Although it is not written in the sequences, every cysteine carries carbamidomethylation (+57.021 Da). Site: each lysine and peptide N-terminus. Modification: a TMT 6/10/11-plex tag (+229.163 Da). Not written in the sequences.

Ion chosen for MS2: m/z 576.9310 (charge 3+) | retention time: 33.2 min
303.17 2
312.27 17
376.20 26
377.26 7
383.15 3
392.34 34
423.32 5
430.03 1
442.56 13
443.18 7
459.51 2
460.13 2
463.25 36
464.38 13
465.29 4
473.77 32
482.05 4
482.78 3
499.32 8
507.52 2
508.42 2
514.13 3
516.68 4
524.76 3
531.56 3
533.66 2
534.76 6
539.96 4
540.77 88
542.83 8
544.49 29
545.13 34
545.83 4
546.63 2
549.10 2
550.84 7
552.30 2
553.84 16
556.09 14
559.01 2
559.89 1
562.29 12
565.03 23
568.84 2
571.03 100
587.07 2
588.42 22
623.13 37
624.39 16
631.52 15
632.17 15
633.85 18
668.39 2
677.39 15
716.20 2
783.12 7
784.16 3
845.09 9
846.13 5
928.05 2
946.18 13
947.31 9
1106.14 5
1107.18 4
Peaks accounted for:
376.20 → y1 +K
463.25 → y2 +S
623.13 → y3 +C
312.27 → y3++
783.12 → y4 +C
392.34 → y4++
442.56 → y5++ +T
556.09 → b2 +YY
716.20 → b3 +C
845.09 → b4 +E
946.18 → b5 +T
473.77 → b5++
1106.14 → b6 +C
553.84 → b6++
633.85 → b7++ +C
677.39 → b8++ +S
383.15 → y4-H2O++
544.49 → b6-H2O++
571.03 → parent-H2O+++
377.26 → y1 M+1
464.38 → y2 M+1
784.16 → y4 M+1
846.13 → b4 M+1
947.31 → b5 M+1
1107.18 → b6 M+1
Candidate peptides:
* YYCETCCSK, probability 0.99
Mods: only the fixed ones; Explained intensity: 59%; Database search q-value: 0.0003; Protein's organism: Mus musculus

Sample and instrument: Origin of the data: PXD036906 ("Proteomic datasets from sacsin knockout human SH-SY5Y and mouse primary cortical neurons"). Biological source: Mus musculus. The proteins were cleaved with trypsin. Fragment ions were generated by CID. Fragment m/z values are accurate only to about 0.5.